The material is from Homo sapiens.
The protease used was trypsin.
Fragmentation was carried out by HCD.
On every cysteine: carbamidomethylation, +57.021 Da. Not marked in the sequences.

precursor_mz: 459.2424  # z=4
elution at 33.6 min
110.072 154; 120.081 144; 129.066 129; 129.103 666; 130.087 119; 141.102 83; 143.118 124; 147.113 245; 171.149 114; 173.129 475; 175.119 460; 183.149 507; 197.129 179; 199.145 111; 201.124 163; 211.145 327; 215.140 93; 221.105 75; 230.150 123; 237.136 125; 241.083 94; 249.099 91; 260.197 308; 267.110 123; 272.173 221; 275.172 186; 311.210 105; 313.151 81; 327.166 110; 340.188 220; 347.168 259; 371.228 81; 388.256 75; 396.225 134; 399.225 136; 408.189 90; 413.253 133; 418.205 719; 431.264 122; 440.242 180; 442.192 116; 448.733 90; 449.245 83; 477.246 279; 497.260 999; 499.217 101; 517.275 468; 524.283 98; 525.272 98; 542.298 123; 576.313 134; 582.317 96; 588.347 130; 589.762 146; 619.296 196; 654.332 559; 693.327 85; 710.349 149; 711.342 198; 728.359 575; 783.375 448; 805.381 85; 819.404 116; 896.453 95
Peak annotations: [(110.072, "immonium H"), (129.066, "int. AG"), (175.119, "y1+"), (183.149, "int. LP-CO"), (211.145, "int. LP"), (230.150, "b2+"), (237.136, "int. HV"), (249.099, "int. EH-H2O"), (267.110, "int. EH"), (313.151, "int. PSQ"), (327.166, "b6-H2O++"), (340.188, "int. PLE"), (347.168, "y3+"), (396.225, "b4-H2O+"), (418.205, "y4+"), (442.192, "int. PSQE"), (448.733, "y8++"), (477.246, "int. PLEH"), (497.260, "y9++"), (499.217, "int. PSQEG"), (517.275, "y5+"), (524.283, "b5-H2O+"), (525.272, "b5-NH3+"), (542.298, "b5+"), (576.313, "int. PLEHV"), (582.317, "y11++"), (654.332, "y6+"), (710.349, "b7-H2O+"), (728.359, "b7+"), (783.375, "y7+"), (896.453, "y8+")]
Likeliest peptide: KTPSQEGLPLEHVAGDR (prob. 99%)
PTMs: none
Monoisotopic mass: 1832.9381 Da
Mass error: +1.3 ppm
Cleavages seen: 12 of 16
Protein's organism: Homo sapiens
Order not fixed by the main ion series: K1-T2, P3-Q5, G15-D16